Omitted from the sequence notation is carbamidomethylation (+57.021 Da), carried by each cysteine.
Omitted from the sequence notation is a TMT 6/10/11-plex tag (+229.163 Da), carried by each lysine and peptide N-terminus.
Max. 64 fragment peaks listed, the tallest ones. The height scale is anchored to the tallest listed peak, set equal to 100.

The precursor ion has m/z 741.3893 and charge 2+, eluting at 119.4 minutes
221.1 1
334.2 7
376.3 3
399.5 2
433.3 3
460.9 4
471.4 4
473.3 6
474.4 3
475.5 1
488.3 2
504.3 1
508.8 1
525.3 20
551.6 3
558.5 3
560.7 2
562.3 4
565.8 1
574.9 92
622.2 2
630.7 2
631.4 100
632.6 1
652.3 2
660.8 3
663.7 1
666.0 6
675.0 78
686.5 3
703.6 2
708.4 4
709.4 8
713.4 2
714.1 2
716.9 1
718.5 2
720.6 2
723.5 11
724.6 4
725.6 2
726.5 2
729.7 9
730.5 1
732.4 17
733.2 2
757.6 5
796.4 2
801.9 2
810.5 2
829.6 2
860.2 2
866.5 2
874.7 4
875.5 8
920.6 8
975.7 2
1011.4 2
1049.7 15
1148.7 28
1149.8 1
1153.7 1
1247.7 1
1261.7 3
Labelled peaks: y3 +LSD = 334.2, y4 +V = 433.3, y5 +E = 562.3, y7 +AY = 796.4, b2 +QI = 471.4, b3 +S = 558.5, b4 +Q = 686.5, b5 +A = 757.6, b6 +Y = 920.6, b7 +E = 1049.7, b8 +V = 1148.7, b9 +L = 1261.7, precursor-H2O(2+) = 732.4, b8 isotope = 1149.8
Candidate sequences:
  QISQAYEVLSD	99%
Modified residues: only the fixed ones
Mass error: +1.9 ppm
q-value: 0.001
From protein: DnaJ homolog subfamily A member 1 (DNAJA1, P31689)
Taxon: Homo sapiens
Stretches of unproven order: Q1-I2, S10-D11

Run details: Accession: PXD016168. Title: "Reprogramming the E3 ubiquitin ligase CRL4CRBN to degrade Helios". Source organism: Homo sapiens. Sample conditions: run type: fraction series; strain: Jurkat; material: cells; health: T-cell acute lymphoblastic leukemia cell line; time: 4 hours; tmt channels: vehicle (DMSO) x3, ALV1 1 µM, ALV2 1 µM; fraction: 22. The enzyme used for digestion was trypsin. The measurements used Orbitrap Fusion Lumos as the mass spectrometer and CID for fragmentation. Fragment masses are of low resolution, good to about 0.5 m/z.